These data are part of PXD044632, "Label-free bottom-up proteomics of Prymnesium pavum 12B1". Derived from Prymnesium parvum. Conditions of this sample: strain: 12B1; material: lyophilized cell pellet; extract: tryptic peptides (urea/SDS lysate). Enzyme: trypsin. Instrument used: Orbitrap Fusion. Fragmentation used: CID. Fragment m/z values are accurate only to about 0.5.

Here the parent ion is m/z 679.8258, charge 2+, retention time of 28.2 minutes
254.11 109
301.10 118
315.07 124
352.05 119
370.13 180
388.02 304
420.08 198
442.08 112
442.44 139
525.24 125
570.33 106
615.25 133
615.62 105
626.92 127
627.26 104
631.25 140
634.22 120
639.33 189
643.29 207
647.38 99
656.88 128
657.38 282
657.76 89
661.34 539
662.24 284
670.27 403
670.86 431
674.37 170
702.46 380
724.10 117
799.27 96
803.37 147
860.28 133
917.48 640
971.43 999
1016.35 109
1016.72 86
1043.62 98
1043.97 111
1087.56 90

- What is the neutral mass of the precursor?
  It is 1357.637 Da, since (m/z − 1.00728) × 2 gives that value.

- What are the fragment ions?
  b3-H2O = 254.11, a4 = 315.07, y7^2 = 352.05, b5 = 442.44, y14^2 = 615.62, b8-H2O = 639.33, b8 = 657.38, precursor-H2O^2 = 670.86, y7 = 702.46, y8 = 803.37, y9 = 860.28, y10 = 917.48, y11 = 1016.35, y12 = 1087.56

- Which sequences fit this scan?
  EAAAVGGTPC(cam)AGAAR (prob. 99%)